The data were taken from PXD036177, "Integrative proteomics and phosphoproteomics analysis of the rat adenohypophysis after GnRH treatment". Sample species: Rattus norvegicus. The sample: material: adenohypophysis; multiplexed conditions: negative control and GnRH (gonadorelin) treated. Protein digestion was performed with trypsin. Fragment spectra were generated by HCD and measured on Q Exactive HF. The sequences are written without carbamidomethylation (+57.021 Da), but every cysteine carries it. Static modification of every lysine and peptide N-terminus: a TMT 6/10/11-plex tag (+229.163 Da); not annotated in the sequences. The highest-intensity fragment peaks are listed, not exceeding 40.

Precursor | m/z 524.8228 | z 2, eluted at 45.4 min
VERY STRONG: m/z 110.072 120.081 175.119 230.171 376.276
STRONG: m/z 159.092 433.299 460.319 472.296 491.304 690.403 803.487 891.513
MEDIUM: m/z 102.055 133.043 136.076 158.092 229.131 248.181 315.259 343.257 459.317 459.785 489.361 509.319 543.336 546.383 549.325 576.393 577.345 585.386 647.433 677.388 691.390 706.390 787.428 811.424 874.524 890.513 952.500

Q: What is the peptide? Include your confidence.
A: LEAFLAR
Assignment confidence: confident, 99%

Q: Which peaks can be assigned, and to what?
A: 102.055 (Imm-E); 120.081 (Imm-F); 158.092 (y1-NH3); 175.119 (y1); 229.131 (y2-NH3); 230.171 (intact tag); 315.259 (a1); 343.257 (b1); 472.296 (b2); 543.336 (b3); 577.345 (y5); 690.403 (b4); 706.390 (y6); 803.487 (b5); 874.524 (b6)

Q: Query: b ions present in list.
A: b1, b2, b3, b4, b5 and b6.

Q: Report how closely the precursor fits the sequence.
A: Theory gives m/z 524.8213; the error is then +2.9 ppm.

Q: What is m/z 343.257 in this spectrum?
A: The ion b1 gives the peak at m/z 343.257; it corresponds to the first residue (L), charge 1+.

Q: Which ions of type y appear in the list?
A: y1, y5 and y6.